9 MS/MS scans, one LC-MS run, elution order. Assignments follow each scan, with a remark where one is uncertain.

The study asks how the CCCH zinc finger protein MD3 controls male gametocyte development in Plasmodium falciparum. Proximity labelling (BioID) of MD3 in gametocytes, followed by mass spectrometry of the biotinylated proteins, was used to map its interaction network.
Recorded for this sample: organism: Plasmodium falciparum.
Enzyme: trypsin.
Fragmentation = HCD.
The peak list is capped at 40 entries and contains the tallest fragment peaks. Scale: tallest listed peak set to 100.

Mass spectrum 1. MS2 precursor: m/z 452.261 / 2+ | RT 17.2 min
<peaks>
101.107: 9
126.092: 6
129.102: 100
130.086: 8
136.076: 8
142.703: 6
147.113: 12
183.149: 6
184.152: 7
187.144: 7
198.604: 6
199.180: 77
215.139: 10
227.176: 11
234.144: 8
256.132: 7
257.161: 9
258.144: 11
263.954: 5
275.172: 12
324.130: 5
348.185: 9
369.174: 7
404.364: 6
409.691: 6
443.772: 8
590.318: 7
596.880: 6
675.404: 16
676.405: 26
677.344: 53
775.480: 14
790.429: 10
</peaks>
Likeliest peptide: IISSVEQK
Estimated probability: 0.90
Monoisotopic mass: 902.5073 Da; Backbone bonds with an ion: 5 of 7
Assigned peaks:
<peaks>
101.107: 9 "K immonium"
126.092: 6 "?"
129.102: 100 "y1-H2O"
130.086: 8 "y1-NH3"
136.076: 8 "?"
142.703: 6 "?"
147.113: 12 "y1"
183.149: 6 "?"
184.152: 7 "?"
187.144: 7 "?"
198.604: 6 "?"
199.180: 77 "a2"
215.139: 10 "?"
227.176: 11 "b2"
234.144: 8 "?"
256.132: 7 "?"
257.161: 9 "y2-H2O"
258.144: 11 "y2-NH3"
263.954: 5 "?"
275.172: 12 "y2"
324.130: 5 "?"
348.185: 9 "?"
369.174: 7 "?"
404.364: 6 "?"
409.691: 6 "?"
443.772: 8 "?"
590.318: 7 "y5"
596.880: 6 "?"
675.404: 16 "?"
676.405: 26 "?"
677.344: 53 "y6"
775.480: 14 "?"
790.429: 10 "y7"
</peaks>

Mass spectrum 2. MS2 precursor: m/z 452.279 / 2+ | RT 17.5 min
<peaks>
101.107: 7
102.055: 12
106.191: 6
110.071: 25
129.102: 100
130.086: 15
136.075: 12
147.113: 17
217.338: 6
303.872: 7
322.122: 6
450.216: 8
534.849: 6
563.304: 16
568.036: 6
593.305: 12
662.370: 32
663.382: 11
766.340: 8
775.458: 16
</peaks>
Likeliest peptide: KLVLSSEK
Estimated probability: 0.98
Monoisotopic mass: 902.5437 Da; Backbone bonds with an ion: 5 of 7
Assigned peaks:
<peaks>
101.107: 7 "a1"
102.055: 12 "E immonium"
106.191: 6 "?"
110.071: 25 "?"
129.102: 100 "y1-H2O"
130.086: 15 "y1-NH3"
136.075: 12 "?"
147.113: 17 "y1"
217.338: 6 "?"
303.872: 7 "?"
322.122: 6 "?"
450.216: 8 "y4"
534.849: 6 "?"
563.304: 16 "y5"
568.036: 6 "?"
593.305: 12 "?"
662.370: 32 "y6"
663.382: 11 "?"
766.340: 8 "?"
775.458: 16 "y7"
</peaks>

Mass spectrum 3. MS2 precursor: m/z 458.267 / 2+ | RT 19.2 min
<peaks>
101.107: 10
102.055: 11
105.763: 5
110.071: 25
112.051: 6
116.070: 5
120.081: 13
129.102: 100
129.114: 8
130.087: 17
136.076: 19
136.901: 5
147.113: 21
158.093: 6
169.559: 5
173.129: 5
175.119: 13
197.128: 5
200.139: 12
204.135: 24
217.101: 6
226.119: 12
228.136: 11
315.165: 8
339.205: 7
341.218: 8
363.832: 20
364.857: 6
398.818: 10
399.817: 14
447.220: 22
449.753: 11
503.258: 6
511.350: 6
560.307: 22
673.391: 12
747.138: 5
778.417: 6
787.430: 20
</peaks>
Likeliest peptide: KLNLQDGK
Estimated probability: 0.85
Monoisotopic mass: 914.5185 Da; Backbone bonds with an ion: 5 of 7
Assigned peaks:
<peaks>
101.107: 10 "a1"
102.055: 11 "?"
105.763: 5 "?"
110.071: 25 "?"
112.051: 6 "?"
116.070: 5 "?"
120.081: 13 "?"
129.102: 100 "y1-H2O"
129.114: 8 "?"
130.087: 17 "y1-NH3"
136.076: 19 "?"
136.901: 5 "?"
147.113: 21 "y1"
158.093: 6 "?"
169.559: 5 "?"
173.129: 5 "?"
175.119: 13 "?"
197.128: 5 "?"
200.139: 12 "?"
204.135: 24 "y2"
217.101: 6 "?"
226.119: 12 "?"
228.136: 11 "?"
315.165: 8 "?"
339.205: 7 "b3-NH3"
341.218: 8 "int(LNL)"
363.832: 20 "?"
364.857: 6 "?"
398.818: 10 "?"
399.817: 14 "?"
447.220: 22 "y4"
449.753: 11 "precursor-NH3(2+)"
503.258: 6 "?"
511.350: 6 "?"
560.307: 22 "y5"
673.391: 12 "?"
747.138: 5 "?"
778.417: 6 "?"
787.430: 20 "y7"
</peaks>

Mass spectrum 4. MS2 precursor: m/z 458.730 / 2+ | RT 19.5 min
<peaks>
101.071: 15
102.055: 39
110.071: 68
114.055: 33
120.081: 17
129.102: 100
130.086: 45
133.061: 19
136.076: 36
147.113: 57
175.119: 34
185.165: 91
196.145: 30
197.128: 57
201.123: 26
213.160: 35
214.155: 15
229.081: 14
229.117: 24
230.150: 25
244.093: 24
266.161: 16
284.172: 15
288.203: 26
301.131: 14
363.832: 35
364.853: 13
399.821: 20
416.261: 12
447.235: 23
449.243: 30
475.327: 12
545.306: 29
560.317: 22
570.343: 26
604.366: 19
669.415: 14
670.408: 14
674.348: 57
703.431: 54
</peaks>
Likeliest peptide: (+42.01)-ADQIYHK
Estimated probability: 0.90
Monoisotopic mass: 915.4450 Da; Backbone bonds with an ion: 6 of 6
Assigned peaks:
<peaks>
101.071: 15 "Q immonium"
102.055: 39 "?"
110.071: 68 "H immonium"
114.055: 33 "b1"
120.081: 17 "?"
129.102: 100 "y1-H2O"
130.086: 45 "y1-NH3"
133.061: 19 "?"
136.076: 36 "Y immonium"
147.113: 57 "y1"
175.119: 34 "?"
185.165: 91 "?"
196.145: 30 "?"
197.128: 57 "?"
201.123: 26 "?"
213.160: 35 "?"
214.155: 15 "?"
229.081: 14 "b2"
229.117: 24 "?"
230.150: 25 "?"
244.093: 24 "?"
266.161: 16 "y2-H2O"
284.172: 15 "y2"
288.203: 26 "?"
301.131: 14 "?"
363.832: 35 "?"
364.853: 13 "?"
399.821: 20 "?"
416.261: 12 "?"
447.235: 23 "y3"
449.243: 30 "?"
475.327: 12 "?"
545.306: 29 "?"
560.317: 22 "y4"
570.343: 26 "?"
604.366: 19 "?"
669.415: 14 "?"
670.408: 14 "?"
674.348: 57 "?"
703.431: 54 "?"
</peaks>

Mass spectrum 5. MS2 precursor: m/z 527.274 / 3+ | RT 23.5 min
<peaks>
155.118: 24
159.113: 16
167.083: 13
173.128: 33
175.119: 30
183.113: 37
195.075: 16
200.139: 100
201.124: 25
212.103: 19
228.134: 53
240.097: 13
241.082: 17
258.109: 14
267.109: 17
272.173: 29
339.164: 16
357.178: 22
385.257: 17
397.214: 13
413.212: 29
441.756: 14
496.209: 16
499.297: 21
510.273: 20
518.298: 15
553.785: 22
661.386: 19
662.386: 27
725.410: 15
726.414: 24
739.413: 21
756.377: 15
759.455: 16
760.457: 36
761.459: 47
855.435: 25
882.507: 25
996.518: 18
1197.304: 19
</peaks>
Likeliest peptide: NIEVQEQVNLHEK
Estimated probability: 0.70
Assigned peaks:
<peaks>
155.118: 24 "?"
159.113: 16 "?"
167.083: 13 "?"
173.128: 33 "?"
175.119: 30 "?"
183.113: 37 "?"
195.075: 16 "?"
200.139: 100 "a2"
201.124: 25 "?"
212.103: 19 "?"
228.134: 53 "b2"
240.097: 13 "?"
241.082: 17 "?"
258.109: 14 "?"
267.109: 17 "?"
272.173: 29 "?"
339.164: 16 "b3-H2O"
357.178: 22 "b3"
385.257: 17 "?"
397.214: 13 "?"
413.212: 29 "y3"
441.756: 14 "?"
496.209: 16 "?"
499.297: 21 "?"
510.273: 20 "?"
518.298: 15 "?"
553.785: 22 "y9-H2O(2+)"
661.386: 19 "?"
662.386: 27 "?"
725.410: 15 "?"
726.414: 24 "?"
739.413: 21 "y6"
756.377: 15 "?"
759.455: 16 "?"
760.457: 36 "?"
761.459: 47 "?"
855.435: 25 "?"
882.507: 25 "?"
996.518: 18 "y8"
1197.304: 19 "?"
</peaks>

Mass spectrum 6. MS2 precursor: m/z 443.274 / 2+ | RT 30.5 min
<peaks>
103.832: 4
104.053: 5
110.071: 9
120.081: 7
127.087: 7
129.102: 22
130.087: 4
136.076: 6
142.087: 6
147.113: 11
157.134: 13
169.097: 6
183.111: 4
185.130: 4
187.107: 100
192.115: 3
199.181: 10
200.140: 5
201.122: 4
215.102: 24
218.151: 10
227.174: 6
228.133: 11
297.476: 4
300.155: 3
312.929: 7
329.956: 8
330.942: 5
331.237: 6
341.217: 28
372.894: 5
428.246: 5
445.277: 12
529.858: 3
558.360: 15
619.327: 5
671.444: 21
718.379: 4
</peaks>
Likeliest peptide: DVIINIAK
Estimated probability: 0.95
Monoisotopic mass: 884.5331 Da; Backbone bonds with an ion: 6 of 7
Assigned peaks:
<peaks>
103.832: 4 "?"
104.053: 5 "?"
110.071: 9 "?"
120.081: 7 "?"
127.087: 7 "?"
129.102: 22 "y1-H2O"
130.087: 4 "y1-NH3"
136.076: 6 "?"
142.087: 6 "?"
147.113: 11 "y1"
157.134: 13 "int(IA-CO)"
169.097: 6 "?"
183.111: 4 "?"
185.130: 4 "int(IA)"
187.107: 100 "a2"
192.115: 3 "?"
199.181: 10 "int(II-CO)"
200.140: 5 "y2-H2O"
201.122: 4 "y2-NH3"
215.102: 24 "b2"
218.151: 10 "y2"
227.174: 6 "int(II)"
228.133: 11 "int(IN)"
297.476: 4 "?"
300.155: 3 "?"
312.929: 7 "?"
329.956: 8 "?"
330.942: 5 "?"
331.237: 6 "y3"
341.217: 28 "int(IIN)"
372.894: 5 "?"
428.246: 5 "y4-NH3"
445.277: 12 "y4"
529.858: 3 "?"
558.360: 15 "y5"
619.327: 5 "?"
671.444: 21 "y6"
718.379: 4 "?"
</peaks>

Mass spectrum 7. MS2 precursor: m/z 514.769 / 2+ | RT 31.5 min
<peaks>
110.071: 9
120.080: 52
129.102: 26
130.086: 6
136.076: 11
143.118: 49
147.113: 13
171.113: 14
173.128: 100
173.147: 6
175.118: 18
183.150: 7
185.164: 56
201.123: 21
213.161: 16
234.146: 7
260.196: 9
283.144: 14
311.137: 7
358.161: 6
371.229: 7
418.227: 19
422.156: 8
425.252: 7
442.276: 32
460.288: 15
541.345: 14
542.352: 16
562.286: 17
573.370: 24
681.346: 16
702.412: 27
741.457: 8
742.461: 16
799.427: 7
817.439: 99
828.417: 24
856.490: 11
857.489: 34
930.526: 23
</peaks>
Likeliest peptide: SIFYEELK
Estimated probability: 0.70
Assigned peaks:
<peaks>
110.071: 9 "?"
120.080: 52 "F immonium"
129.102: 26 "y1-H2O"
130.086: 6 "y1-NH3"
136.076: 11 "Y immonium"
143.118: 49 "?"
147.113: 13 "y1"
171.113: 14 "?"
173.128: 100 "a2"
173.147: 6 "?"
175.118: 18 "?"
183.150: 7 "?"
185.164: 56 "?"
201.123: 21 "b2"
213.161: 16 "?"
234.146: 7 "?"
260.196: 9 "y2"
283.144: 14 "?"
311.137: 7 "?"
358.161: 6 "?"
371.229: 7 "y3-H2O"
418.227: 19 "?"
422.156: 8 "int(YEE)"
425.252: 7 "?"
442.276: 32 "?"
460.288: 15 "?"
541.345: 14 "?"
542.352: 16 "?"
562.286: 17 "?"
573.370: 24 "?"
681.346: 16 "y5"
702.412: 27 "?"
741.457: 8 "?"
742.461: 16 "?"
799.427: 7 "?"
817.439: 99 "?"
828.417: 24 "y6"
856.490: 11 "?"
857.489: 34 "?"
930.526: 23 "?"
</peaks>
Likely co-fragmented peptide: AVDSLVPIGR [z=2] - b2 171.113, y1 175.118, y4 442.276, y5 541.345, y7 741.457, y8 856.490

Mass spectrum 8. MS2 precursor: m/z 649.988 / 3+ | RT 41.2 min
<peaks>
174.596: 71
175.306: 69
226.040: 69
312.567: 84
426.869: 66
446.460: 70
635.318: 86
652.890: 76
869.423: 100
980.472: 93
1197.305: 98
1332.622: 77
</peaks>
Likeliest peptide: HSLIDDVEAVAYPSFER
Estimated probability: 0.60
Assigned peaks:
<peaks>
174.596: 71 "?"
175.306: 69 "?"
226.040: 69 "?"
312.567: 84 "?"
426.869: 66 "?"
446.460: 70 "?"
635.318: 86 "y5"
652.890: 76 "?"
869.423: 100 "y7"
980.472: 93 "b9"
1197.305: 98 "?"
1332.622: 77 "?"
</peaks>

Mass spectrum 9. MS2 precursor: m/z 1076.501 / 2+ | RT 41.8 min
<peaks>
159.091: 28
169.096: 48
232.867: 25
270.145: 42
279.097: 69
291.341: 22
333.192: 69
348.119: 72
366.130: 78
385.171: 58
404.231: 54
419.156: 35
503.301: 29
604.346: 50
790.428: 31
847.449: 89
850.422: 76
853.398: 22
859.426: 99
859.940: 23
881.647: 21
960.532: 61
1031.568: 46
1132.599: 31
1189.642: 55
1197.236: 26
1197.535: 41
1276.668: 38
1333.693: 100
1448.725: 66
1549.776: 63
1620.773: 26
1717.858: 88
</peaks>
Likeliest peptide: no peptide assigned